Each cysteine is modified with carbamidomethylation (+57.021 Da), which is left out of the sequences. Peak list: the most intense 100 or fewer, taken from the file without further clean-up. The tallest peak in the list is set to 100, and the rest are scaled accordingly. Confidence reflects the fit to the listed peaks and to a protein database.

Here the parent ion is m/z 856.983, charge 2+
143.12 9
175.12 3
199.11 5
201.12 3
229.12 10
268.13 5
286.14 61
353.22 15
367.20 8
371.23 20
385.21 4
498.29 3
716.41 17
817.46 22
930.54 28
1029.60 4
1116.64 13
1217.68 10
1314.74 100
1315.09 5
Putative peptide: LDGIPTSVLTGALTQAR
Match confidence: 0.99
Molecular formula: C74H129N21O25
Theoretical neutral mass: 1711.9468 Da
Explained intensity: 89%
Bond coverage: 10 of 16
From protein: Polyribonucleotide nucleotidyltransferase (pnp, A0AAJ5SH08)
Protein positions: 556-572
What each peak is: 175.12 is y1, 716.41 is y7, 817.46 is y8, 930.54 is y9, 1029.60 is y10, 1116.64 is y11, 1217.68 is y12, 1314.74 is y13, 229.12 is b2, 286.14 is b3, 268.13 is b3-H2O, 201.12 is a2, 199.11 is int(PT), 371.23 is int(VLTG), 385.21 is int(PTSV), 498.29 is int(PTSVL)

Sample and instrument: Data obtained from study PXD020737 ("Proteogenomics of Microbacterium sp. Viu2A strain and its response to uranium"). Species: Microbacterium sp. Proteins were cut into peptides with trypsin. Acquisition instrument: Q Exactive HF.